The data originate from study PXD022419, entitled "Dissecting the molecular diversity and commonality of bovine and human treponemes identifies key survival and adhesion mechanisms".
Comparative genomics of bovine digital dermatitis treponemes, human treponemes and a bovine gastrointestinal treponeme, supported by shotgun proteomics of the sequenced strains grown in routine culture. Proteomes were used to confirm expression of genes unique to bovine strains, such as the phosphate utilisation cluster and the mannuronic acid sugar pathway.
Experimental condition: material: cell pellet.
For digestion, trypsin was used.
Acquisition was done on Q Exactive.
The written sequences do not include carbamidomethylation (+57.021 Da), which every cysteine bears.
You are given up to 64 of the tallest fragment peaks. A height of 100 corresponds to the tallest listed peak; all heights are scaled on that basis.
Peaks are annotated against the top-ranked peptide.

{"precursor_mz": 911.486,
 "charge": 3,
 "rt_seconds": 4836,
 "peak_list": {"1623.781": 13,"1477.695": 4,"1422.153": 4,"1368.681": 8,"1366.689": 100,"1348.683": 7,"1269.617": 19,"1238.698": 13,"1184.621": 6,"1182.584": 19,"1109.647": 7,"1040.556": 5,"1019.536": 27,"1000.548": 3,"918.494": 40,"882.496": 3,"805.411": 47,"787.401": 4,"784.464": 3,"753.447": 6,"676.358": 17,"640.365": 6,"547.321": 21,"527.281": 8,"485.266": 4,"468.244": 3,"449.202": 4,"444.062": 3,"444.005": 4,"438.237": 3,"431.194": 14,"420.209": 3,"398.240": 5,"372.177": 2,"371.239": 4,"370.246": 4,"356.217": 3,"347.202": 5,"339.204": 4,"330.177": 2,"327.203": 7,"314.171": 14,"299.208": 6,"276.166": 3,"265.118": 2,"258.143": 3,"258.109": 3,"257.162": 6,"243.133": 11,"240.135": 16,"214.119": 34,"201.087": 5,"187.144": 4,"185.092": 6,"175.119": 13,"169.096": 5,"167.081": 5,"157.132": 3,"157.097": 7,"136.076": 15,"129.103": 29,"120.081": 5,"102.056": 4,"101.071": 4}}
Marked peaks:
1366.689,y12
805.411,y7
918.494,y8
214.119,b3
129.103,internal-GV-CO
1019.536,y9
547.321,y5
1269.617,y11
1182.584,y10
676.358,y6
240.135,internal-EK-H2O
136.076,Imm-Y
314.171,internal-LAE
175.119,y1
1623.781,y14
1238.698,b12
243.133,internal-EL
527.281,b6
157.097,internal-GV
327.203,b4
1348.683,y12-H2O
1109.647,b11
640.365,b7
1184.621,b22-H2O++
753.447,b8
299.208,a4
185.092,internal-PS
347.202,y3
398.240,b5
201.087,internal-AE
167.081,internal-PS-H2O
102.056,Imm-E
787.401,y7-H2O
449.202,internal-PSYT
101.071,Imm-Q
1477.695,y13-NH3
370.246,a5
258.143,internal-EK
882.496,b9
276.166,y2
258.109,internal-EQ
356.217,internal-ELL
265.118,internal-YT
372.177,internal-IEE
330.177,y3-NH3
Plausible peptides:
  GGVLAELLEKVEQPSYTIEESIATR: 99%
Mods: none; Formula: C120H198N30O42; Calculated monoisotopic mass: 2731.4280 Da; Matched intensity: 87%; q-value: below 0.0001; Precursor neutral mass: 2731.436 Da